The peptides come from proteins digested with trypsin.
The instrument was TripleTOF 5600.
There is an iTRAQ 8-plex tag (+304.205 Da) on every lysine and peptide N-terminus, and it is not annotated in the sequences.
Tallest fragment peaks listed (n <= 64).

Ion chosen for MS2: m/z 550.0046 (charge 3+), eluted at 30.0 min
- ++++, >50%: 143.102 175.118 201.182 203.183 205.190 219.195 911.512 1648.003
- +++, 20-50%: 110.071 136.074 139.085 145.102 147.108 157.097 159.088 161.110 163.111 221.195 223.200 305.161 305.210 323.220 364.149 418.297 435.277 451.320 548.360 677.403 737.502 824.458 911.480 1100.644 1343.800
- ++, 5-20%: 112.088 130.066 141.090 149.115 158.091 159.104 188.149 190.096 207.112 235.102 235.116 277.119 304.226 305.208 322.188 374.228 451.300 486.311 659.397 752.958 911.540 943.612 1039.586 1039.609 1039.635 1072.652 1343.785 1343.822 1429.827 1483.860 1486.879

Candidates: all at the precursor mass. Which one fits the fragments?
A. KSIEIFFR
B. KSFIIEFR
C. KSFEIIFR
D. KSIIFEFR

Best fit: C
Matches (b and y ions) = 5 for A, 7 for B, 10 for C and 5 for D.

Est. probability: 99%
Marked peaks: 112.088 -> immonium R-NH3, 158.091 -> y1-NH3+, 175.118 -> y1+, 305.161 -> y2-NH3+, 322.188 -> y2+, 364.149 -> SFE internal, 435.277 -> y3+, 486.311 -> b3++, 548.360 -> y4+, 659.397 -> y5-H2O+, 677.403 -> y5+, 737.502 -> b1+, 824.458 -> y6+, 911.512 -> y7+, 943.612 -> a3+, 1100.644 -> b4+, 1648.003 -> parent+